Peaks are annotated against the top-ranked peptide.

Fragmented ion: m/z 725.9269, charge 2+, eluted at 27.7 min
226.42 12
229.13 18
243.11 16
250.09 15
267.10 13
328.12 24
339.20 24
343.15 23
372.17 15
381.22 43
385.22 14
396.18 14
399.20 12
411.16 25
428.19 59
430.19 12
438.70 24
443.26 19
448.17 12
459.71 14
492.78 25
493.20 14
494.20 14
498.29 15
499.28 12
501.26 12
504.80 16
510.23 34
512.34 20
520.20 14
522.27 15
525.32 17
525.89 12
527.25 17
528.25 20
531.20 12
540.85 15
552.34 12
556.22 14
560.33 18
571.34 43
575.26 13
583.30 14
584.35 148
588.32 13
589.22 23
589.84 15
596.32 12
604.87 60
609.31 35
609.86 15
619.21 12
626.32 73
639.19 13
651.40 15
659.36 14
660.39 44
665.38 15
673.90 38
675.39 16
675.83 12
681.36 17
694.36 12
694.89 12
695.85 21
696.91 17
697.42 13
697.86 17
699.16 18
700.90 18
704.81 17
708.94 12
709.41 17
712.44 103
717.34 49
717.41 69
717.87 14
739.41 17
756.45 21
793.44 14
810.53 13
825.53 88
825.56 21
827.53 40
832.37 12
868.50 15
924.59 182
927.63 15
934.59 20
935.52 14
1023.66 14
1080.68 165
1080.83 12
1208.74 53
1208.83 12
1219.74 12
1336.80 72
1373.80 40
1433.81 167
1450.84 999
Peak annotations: 584.35 is y5, 712.44 is y6 +K, 825.53 is y7 +I, 924.59 is y8 +V, 1023.66 is y9 +V, 512.34 is y9²⁺, 1080.68 is y10 +G, 540.85 is y10²⁺, 1208.74 is y11 +Q, 604.87 is y11²⁺, 1336.80 is y12 +Q, 243.11 is b2 +NQ, 428.19 is b4 +QG, 527.25 is b5 +V, 626.32 is b6 +V, 739.41 is b7 +I, 660.39 is y12-NH3²⁺, 411.16 is b4-NH3, 510.23 is b5-NH3, 717.41 is precursor-NH3²⁺, 1450.84 is precursor
First choice: NQQGVVIKPNVVR
Confidence in the match: very strong, 99%
Modified residues: none; Bond coverage: 8 of 12; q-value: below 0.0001

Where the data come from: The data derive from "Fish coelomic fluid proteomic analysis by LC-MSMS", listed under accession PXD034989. Peptides were produced with trypsin as the protease. Mass spectrometer used: timsTOF Pro.